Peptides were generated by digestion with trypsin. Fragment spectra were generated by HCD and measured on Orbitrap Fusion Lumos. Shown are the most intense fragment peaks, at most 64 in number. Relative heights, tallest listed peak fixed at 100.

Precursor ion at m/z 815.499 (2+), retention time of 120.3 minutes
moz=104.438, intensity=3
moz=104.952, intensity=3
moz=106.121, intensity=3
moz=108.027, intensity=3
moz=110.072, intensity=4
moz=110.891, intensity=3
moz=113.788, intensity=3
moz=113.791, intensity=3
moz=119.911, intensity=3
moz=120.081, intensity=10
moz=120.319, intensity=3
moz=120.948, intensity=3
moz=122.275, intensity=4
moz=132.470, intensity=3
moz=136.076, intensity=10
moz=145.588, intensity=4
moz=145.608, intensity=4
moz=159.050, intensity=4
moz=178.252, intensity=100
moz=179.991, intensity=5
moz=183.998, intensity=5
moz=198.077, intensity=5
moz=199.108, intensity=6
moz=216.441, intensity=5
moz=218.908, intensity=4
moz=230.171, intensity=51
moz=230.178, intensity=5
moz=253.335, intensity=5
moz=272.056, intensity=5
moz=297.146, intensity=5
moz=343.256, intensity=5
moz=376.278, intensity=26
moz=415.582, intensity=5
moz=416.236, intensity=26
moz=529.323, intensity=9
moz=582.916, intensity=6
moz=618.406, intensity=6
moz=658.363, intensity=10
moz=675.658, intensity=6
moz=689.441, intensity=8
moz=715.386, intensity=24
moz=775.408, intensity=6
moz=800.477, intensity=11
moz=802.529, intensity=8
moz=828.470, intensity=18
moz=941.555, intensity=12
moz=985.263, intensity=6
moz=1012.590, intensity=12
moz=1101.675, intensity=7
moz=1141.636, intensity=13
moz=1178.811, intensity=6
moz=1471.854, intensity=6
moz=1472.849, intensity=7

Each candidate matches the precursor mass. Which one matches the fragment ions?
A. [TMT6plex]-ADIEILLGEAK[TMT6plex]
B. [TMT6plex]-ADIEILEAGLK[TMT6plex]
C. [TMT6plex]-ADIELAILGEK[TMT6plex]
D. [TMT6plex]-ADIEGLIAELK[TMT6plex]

D, i.e. [TMT6plex]-ADIEGLIAELK[TMT6plex]. Matched ions (b and y): 5 for A, 6 for B, 5 for C and 13 for D.

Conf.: 99%
Fragment assignments: cleaved tag at 230.171; y1 at 376.278; b2 at 416.236; b3 at 529.323; y3 at 618.406; b4 at 658.363; y4 at 689.441; b5 at 715.386; a6 at 800.477; y5 at 802.529; b6 at 828.470; b7 at 941.555; b8 at 1012.590; y8 at 1101.675; b9 at 1141.636